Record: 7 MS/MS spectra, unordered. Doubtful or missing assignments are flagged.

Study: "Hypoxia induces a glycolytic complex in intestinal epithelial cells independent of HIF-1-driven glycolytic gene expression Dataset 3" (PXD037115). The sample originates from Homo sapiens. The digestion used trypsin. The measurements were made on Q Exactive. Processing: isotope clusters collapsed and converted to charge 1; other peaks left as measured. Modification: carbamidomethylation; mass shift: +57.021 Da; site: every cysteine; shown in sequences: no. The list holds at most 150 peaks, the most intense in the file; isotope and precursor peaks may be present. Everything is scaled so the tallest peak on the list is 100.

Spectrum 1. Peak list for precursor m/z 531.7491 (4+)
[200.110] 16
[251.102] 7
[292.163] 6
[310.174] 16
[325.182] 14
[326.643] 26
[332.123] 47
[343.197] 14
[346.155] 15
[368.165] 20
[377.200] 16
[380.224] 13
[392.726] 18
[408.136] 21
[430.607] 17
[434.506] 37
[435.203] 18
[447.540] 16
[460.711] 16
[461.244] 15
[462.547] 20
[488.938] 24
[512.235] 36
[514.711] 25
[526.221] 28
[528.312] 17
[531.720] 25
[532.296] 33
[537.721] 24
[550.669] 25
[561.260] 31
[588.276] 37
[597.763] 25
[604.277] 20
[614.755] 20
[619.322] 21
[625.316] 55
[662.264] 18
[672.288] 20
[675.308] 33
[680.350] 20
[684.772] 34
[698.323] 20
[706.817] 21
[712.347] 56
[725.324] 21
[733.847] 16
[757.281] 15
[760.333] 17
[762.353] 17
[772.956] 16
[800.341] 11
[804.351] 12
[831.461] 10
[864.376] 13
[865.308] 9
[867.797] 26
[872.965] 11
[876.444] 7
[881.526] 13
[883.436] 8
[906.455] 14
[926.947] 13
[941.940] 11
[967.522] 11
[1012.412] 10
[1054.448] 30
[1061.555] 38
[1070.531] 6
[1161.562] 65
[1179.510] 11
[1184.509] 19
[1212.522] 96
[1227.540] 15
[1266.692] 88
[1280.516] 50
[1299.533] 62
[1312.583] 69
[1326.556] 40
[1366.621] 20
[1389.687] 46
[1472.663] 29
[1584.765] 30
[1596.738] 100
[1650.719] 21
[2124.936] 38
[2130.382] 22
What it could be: {"ATAVMPDGQFKDISLSDYK with a potassium ion in place of a proton (+37.956 Da) (unlocalised)": "40%", "another sequence or form": "60%"}
Measured neutral mass: 2122.967 Da
Peak assignments: {"292.163": "y2-H2O", "310.174": "y2", "325.182": "b4-H2O", "343.197": "b4", "512.235": "y4", "625.316": "y5", "706.817": "b13++", "712.347": "y6", "1184.509": "b11", "1299.533": "b12", "1650.719": "y14"}

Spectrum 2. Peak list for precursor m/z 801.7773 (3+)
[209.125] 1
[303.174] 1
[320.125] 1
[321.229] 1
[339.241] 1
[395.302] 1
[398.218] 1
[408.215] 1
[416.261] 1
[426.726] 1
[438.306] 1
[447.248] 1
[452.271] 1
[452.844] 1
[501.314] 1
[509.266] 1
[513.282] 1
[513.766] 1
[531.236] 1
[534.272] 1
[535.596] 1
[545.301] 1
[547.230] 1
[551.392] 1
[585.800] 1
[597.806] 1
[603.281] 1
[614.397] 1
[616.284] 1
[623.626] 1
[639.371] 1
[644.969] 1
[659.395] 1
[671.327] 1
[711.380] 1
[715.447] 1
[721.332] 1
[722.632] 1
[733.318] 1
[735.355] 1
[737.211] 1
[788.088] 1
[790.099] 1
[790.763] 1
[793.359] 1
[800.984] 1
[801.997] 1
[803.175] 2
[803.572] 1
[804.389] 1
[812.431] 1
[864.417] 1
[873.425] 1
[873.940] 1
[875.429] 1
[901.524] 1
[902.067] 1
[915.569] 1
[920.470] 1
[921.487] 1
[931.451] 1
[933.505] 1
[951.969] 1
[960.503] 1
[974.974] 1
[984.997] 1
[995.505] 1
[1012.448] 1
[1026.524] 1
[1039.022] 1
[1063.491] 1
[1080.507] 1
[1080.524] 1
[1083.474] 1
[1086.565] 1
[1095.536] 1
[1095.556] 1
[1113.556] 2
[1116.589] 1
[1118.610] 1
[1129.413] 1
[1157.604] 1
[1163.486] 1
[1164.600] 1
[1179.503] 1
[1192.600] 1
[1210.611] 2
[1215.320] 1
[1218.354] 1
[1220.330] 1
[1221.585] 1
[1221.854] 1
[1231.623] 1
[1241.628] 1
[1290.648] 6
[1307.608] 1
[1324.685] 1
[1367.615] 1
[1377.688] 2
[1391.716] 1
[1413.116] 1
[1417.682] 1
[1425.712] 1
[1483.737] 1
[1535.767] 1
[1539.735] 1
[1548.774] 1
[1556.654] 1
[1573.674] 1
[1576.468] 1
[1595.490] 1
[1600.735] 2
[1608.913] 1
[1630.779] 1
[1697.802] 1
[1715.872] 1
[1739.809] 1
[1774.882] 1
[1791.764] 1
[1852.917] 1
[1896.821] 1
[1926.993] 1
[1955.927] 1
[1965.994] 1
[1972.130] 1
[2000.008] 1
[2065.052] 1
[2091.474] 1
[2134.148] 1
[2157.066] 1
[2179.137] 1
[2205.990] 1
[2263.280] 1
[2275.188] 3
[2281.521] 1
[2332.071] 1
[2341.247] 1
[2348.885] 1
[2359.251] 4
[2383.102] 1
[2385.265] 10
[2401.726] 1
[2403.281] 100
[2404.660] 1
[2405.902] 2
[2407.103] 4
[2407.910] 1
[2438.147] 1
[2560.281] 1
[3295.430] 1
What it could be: no confident match
Measured neutral mass: 2402.310 Da

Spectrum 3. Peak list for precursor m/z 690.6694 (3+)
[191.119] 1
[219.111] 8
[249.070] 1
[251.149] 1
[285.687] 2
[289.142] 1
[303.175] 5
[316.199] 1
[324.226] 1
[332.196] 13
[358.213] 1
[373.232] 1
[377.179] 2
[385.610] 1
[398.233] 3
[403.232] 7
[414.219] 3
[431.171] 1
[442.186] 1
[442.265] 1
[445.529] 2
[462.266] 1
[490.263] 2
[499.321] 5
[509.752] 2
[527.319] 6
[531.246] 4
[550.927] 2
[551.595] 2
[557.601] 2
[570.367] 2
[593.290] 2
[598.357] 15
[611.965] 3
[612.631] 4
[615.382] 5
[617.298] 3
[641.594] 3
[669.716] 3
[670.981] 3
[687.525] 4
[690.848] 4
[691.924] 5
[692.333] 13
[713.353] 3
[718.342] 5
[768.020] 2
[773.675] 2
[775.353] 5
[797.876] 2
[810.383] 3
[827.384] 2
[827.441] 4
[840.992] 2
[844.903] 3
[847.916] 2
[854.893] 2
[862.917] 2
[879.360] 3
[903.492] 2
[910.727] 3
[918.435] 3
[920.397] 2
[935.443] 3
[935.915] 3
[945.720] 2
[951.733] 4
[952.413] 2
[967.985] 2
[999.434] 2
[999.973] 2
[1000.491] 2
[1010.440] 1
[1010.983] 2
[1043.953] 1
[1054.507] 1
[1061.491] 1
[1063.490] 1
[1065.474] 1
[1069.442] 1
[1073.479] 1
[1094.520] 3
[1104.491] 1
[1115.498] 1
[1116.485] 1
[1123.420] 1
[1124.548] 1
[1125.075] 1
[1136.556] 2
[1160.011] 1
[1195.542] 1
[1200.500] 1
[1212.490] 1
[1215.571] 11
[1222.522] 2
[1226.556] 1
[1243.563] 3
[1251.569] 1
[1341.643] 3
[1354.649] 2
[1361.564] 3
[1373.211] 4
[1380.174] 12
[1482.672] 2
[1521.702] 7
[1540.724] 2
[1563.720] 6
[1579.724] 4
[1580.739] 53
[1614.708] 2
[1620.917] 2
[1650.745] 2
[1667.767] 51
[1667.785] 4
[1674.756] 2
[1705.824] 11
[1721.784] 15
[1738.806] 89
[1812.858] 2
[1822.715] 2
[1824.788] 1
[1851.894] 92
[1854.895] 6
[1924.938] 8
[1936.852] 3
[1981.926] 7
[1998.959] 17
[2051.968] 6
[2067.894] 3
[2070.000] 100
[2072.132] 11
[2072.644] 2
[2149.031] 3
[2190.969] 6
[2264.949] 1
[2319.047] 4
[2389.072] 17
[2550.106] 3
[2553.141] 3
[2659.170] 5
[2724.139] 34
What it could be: no reliable match
Measured neutral mass: 2068.986 Da

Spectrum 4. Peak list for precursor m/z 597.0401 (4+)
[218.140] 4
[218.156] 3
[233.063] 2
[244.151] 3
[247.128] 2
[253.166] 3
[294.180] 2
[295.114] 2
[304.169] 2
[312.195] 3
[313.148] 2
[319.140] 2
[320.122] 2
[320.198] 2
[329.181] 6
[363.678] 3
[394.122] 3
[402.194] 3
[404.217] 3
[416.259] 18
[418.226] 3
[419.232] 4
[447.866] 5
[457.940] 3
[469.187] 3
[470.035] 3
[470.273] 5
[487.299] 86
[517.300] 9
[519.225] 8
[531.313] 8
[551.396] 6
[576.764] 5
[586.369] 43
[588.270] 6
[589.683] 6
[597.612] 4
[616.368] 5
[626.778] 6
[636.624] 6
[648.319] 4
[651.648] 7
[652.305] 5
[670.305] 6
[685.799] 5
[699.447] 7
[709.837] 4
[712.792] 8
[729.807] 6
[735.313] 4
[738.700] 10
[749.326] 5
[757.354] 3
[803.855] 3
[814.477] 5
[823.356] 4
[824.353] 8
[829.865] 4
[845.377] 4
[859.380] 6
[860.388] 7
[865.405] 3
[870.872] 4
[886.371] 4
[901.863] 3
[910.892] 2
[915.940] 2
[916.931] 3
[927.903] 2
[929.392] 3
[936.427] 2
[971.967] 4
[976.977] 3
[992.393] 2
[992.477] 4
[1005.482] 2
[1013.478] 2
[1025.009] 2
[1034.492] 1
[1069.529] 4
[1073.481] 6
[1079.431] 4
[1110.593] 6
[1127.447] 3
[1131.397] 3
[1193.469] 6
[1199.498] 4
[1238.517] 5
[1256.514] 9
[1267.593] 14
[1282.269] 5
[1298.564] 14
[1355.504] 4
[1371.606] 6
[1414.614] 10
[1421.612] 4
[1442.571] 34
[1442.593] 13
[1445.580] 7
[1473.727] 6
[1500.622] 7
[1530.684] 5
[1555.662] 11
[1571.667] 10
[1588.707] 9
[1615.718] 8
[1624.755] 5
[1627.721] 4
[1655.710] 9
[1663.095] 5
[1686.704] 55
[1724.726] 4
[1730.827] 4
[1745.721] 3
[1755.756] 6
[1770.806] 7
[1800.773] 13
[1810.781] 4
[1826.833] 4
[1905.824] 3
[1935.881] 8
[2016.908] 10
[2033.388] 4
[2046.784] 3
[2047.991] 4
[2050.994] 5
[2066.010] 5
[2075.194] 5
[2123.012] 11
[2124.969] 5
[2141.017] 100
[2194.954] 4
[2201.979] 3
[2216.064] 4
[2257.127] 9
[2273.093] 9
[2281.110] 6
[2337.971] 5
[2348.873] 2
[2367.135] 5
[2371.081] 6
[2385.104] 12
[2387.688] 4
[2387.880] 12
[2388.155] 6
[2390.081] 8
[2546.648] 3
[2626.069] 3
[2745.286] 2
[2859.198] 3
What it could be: {"MLPTIIADNAGYDSADLVAQLR, carrying a calcium ion in place of two protons (+37.947 Da) at an undetermined site": "40%", "another sequence or form": "60%"}
Measured neutral mass: 2384.131 Da
Peak assignments: {"244.151": "y4++", "416.259": "y3", "470.273": "y4-NH3", "487.299": "y4", "586.369": "y5", "699.447": "y6", "814.477": "y7", "823.356": "y15++", "971.967": "y18++", "1013.478": "y19-H2O++", "1500.622": "b14", "1530.684": "y14", "1571.667": "b15", "1627.721": "y15-H2O", "1686.704": "b16", "2123.012": "y20-H2O", "2141.017": "y20"}

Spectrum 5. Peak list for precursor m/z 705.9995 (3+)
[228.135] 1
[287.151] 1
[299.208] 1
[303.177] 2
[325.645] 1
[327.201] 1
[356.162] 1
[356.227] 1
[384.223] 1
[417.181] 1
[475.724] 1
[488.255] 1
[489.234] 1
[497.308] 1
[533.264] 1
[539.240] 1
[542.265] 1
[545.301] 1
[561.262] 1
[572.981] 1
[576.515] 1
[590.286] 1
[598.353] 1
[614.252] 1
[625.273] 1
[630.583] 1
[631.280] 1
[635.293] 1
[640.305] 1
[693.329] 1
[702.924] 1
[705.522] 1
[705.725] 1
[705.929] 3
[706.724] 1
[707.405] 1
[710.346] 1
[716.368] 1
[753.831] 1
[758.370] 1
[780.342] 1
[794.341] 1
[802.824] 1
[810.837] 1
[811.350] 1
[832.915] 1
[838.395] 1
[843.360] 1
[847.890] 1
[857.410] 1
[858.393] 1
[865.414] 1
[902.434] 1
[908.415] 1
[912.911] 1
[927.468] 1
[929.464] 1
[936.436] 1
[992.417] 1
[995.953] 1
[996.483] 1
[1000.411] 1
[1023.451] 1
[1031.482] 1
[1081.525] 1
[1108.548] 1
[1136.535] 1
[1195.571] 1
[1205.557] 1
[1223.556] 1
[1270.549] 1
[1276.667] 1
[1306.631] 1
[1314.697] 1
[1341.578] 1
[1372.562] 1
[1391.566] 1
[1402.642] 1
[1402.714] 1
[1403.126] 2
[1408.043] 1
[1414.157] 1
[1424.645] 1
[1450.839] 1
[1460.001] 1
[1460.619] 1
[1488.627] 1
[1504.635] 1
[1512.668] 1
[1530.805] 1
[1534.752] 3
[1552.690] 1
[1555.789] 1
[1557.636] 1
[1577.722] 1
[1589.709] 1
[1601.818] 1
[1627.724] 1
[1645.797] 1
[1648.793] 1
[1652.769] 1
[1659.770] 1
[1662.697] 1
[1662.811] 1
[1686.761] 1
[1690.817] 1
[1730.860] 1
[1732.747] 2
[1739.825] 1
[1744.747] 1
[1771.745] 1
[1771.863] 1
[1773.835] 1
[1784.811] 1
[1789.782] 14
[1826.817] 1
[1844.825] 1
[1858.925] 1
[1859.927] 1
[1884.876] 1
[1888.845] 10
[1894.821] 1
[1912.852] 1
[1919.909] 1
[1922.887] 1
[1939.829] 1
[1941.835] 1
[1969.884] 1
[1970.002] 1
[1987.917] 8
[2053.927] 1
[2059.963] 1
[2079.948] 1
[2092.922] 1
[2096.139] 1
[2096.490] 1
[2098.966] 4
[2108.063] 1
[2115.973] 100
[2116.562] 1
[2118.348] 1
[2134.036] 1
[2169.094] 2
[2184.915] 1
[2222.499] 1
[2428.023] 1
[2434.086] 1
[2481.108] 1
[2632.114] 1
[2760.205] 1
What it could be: {"GAVVGIDLGTTNSCVAVMEGK and a potassium ion in place of a proton (+37.956 Da), position not fixed by the fragments": "40%", "another sequence or form": "60%"}
Measured neutral mass: 2114.977 Da
Peak assignments: {"228.135": "b3", "299.208": "a4", "327.201": "b4", "356.227": "a5", "384.223": "b5", "417.181": "int VMEG", "497.308": "b6", "539.240": "y10-NH3++", "716.368": "y7-NH3", "1136.535": "b12", "1195.571": "a13", "1205.557": "b13-H2O", "1223.556": "b13", "1652.769": "b17", "1732.747": "y16", "1789.782": "y17", "1888.845": "y18", "1912.852": "b19", "1969.884": "b20", "1987.917": "y19", "2115.973": "precursor"}

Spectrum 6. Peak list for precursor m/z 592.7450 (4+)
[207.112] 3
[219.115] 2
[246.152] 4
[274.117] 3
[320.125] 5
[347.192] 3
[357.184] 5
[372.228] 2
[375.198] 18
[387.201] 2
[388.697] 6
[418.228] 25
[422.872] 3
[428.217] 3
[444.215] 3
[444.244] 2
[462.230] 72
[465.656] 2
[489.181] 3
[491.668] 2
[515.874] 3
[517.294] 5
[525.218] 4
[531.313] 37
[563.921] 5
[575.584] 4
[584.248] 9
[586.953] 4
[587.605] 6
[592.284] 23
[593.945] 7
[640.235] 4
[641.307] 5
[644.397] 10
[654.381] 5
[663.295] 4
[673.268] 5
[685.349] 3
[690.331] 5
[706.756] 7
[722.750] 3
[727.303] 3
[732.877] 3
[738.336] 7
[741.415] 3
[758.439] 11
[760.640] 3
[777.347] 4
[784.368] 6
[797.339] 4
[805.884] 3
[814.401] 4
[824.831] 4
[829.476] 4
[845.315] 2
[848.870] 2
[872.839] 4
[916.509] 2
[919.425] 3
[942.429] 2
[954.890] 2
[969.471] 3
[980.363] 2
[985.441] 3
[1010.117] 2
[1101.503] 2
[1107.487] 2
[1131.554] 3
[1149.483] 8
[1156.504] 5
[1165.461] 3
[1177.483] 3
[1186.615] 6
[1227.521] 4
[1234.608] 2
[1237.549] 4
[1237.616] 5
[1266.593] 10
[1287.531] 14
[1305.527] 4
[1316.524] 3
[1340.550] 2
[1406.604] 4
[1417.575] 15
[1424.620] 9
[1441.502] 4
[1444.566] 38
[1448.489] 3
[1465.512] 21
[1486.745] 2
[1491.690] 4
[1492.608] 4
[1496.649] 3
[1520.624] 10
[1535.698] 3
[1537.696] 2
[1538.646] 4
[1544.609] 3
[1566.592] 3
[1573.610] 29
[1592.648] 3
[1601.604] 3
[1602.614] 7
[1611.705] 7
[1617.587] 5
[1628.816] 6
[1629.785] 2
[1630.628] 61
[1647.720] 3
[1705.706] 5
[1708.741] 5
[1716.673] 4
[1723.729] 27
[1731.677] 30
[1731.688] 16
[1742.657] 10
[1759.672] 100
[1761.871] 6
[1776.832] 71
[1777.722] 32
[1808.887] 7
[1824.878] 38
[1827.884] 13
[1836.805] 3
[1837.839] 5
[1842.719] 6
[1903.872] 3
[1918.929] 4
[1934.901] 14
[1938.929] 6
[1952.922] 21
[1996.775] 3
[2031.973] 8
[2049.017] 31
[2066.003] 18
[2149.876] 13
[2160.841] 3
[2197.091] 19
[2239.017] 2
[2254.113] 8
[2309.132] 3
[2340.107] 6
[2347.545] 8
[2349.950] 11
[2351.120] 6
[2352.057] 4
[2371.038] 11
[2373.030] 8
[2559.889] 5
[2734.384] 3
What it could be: {"AFVHWYVGEGMEEGEFSEAR and a calcium ion in place of two protons (+37.947 Da), position not fixed by the fragments": "90%"}
Measured neutral mass: 2366.951 Da
Peak assignments: {"219.115": "b2", "246.152": "y2", "357.184": "y3-H2O", "375.198": "y3", "444.215": "y4-H2O", "462.230": "y4", "640.235": "y11++", "641.307": "b5", "738.336": "y6", "777.347": "y7-H2O", "1444.566": "b12", "1448.489": "y13-NH3", "1465.512": "y13", "1573.610": "b13", "1630.628": "b14", "1731.677": "a15", "1759.672": "b15", "2149.876": "y18"}

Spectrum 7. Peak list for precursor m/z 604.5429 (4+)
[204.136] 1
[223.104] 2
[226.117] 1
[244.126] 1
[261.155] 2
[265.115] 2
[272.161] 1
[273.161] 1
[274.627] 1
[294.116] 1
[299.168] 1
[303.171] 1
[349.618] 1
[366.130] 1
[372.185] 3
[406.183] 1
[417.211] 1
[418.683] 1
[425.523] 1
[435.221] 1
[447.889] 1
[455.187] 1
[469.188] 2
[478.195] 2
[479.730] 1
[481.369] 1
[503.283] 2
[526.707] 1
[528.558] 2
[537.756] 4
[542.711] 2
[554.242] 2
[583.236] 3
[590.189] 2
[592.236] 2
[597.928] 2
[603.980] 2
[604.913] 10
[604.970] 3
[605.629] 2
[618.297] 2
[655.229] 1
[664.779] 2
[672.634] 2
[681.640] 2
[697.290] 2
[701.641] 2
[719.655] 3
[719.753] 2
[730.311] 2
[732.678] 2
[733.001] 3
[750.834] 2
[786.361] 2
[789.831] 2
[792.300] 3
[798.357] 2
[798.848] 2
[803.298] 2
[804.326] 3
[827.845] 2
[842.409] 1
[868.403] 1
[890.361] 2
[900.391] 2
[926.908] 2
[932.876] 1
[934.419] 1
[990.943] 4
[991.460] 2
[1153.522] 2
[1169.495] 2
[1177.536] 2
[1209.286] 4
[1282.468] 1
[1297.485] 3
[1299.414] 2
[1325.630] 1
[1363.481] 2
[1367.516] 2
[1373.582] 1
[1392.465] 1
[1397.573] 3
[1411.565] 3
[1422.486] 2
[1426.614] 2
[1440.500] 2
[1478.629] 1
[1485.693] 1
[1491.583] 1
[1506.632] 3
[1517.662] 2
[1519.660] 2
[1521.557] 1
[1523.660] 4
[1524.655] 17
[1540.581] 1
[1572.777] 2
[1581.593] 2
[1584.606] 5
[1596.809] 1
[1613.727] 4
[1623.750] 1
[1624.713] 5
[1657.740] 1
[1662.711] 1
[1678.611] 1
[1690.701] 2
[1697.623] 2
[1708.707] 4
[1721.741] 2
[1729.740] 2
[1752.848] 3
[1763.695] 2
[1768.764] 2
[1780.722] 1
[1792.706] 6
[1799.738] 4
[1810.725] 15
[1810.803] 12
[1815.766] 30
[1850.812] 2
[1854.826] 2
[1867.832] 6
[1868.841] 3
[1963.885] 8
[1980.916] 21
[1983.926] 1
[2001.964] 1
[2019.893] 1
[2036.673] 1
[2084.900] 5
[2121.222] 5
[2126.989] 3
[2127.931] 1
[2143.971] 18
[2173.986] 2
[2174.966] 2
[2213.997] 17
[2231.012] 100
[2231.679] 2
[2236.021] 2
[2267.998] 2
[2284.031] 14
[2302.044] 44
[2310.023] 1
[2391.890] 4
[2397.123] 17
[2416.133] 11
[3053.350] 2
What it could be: {"LASYLDKVQALEEANNDLENK plus a potassium ion in place of a proton (+37.956 Da), site not determined": "90%"}
Organism: Homo sapiens | Measured neutral mass: 2414.142 Da
Peak assignments: {"244.126": "y2-NH3", "261.155": "y2", "272.161": "b3", "299.168": "int VQA", "372.185": "y3-H2O", "417.211": "b4-H2O", "435.221": "b4", "503.283": "y4", "542.711": "y9++", "618.297": "y5", "842.409": "b15++", "868.403": "y15-NH3++", "900.391": "y8-NH3", "934.419": "y16++", "990.943": "y17++", "1397.573": "y12", "1624.713": "y14", "1850.812": "y16-NH3", "1867.832": "y16", "1868.841": "y16 isotope", "1963.885": "y17-NH3", "1980.916": "y17", "2126.989": "y18-NH3", "2143.971": "y18", "2213.997": "y19-NH3", "2231.012": "y19", "2284.031": "y20-H2O", "2302.044": "y20"}